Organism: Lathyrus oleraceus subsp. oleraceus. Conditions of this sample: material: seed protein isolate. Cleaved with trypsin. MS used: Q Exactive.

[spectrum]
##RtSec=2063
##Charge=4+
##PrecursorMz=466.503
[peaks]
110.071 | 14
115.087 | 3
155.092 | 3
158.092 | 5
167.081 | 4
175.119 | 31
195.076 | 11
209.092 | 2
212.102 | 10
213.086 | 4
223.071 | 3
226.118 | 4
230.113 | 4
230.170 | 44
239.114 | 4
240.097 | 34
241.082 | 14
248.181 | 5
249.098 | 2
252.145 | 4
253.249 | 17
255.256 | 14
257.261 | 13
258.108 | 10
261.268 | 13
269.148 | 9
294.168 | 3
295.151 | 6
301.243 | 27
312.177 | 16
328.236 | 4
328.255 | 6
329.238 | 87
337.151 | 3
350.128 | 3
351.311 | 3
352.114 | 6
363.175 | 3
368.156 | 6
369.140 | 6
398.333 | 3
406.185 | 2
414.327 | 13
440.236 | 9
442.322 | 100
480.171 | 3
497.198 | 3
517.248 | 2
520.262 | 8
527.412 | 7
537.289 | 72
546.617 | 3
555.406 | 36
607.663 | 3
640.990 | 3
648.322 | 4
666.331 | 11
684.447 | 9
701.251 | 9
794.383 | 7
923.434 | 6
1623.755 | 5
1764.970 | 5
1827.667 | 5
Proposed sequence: [TMT6plex]-VLLEQQEQEPQHR (confident)
PTMs: a TMT 6/10/11-plex tag on the N-terminus
Theoretical neutral mass: 1861.9849 Da
Bond coverage: 11 of 12
Precursor neutral mass: 1861.983 Da
Stretches of unproven order: none
Peak labels: 110.071 [immonium H] | 158.092 [y1-NH3] | 175.119 [y1] | 226.118 [int. PQ] | 230.113 [int. EQ-CO] | 230.170 [intact tag] | 240.097 [int. EQ-H2O] | 258.108 [int. EQ] | 269.148 [y4^2] | 294.168 [y2-H2O] | 295.151 [y2-NH3] | 301.243 [a1] | 312.177 [y2] | 329.238 [b1] | 363.175 [int. PQH] | 414.327 [a2] | 440.236 [y3] | 442.322 [b2] | 517.248 [y8-H2O^2] | 520.262 [y4-NH3] | 527.412 [a3] | 537.289 [y4] | 555.406 [b3] | 648.322 [y5-H2O] | 666.331 [y5] | 684.447 [b4] | 794.383 [y6] | 923.434 [y7]